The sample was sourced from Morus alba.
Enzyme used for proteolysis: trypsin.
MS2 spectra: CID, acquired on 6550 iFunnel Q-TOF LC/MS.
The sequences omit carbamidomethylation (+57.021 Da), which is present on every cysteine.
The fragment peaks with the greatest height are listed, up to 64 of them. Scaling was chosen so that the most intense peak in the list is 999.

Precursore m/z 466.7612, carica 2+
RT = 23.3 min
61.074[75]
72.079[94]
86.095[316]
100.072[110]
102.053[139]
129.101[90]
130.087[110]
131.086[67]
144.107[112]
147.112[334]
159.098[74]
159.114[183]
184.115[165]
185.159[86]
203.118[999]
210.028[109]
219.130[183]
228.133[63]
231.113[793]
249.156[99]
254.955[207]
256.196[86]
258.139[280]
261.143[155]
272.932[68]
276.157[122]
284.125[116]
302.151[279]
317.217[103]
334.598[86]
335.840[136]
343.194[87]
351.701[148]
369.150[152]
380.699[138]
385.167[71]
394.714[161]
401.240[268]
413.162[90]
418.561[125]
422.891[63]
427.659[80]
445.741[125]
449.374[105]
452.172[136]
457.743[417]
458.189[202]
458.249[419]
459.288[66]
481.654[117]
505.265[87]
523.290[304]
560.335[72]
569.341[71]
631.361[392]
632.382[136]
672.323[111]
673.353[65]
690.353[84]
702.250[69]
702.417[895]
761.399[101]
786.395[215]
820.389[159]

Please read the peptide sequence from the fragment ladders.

Precursor at m/z 466.7612 and 2+, hence neutral mass 931.508 Da.

y series read C-terminus first; origin at water plus a proton (19.018):
y1 147.112: +128.094 = K
y3 317.217: +170.105 = tentatively A + V, or G + L/I, order unknown
y5 459.288: +142.071 = possibly A + A
y6 560.335: +101.047 = T
y7 631.361: +71.026 = A
y8 702.417: +71.056 = A
From the last y ion up to MH+: 230.10 = tentatively E + T, or M + V, order unknown

b series read N-terminus first; origin at a proton (1.007):
b2 231.113: +230.106 = tentatively E + T, or M + V, order unknown
b3 302.151: +71.038 = A

Putting the steps together: (230.106 Da)AAT(142.071 Da)(170.105 Da)K. This is not a full sequence.

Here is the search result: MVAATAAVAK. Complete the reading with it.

The gap of 230.106 is MV, calculated 230.109.
The gap of 142.071 is AA, calculated 142.074.
The gap of 170.105 is VA, calculated 170.106.
The peptide's calculated mass is 931.516 Da.

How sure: strong, 90%
Ion assignments: 72.08: imm(V) | 129.10: y1-H2O+ | 130.09: y1-NH3+ | 147.11: y1+ | 203.12: a2+ | 231.11: b2+ | 302.15: b3+ | 317.22: y3+ | 343.19: y8-NH3++ | 401.24: y9++ | 458.25: prec-NH3++ | 459.29: y5+ | 560.34: y6+ | 631.36: y7+ | 702.42: y8+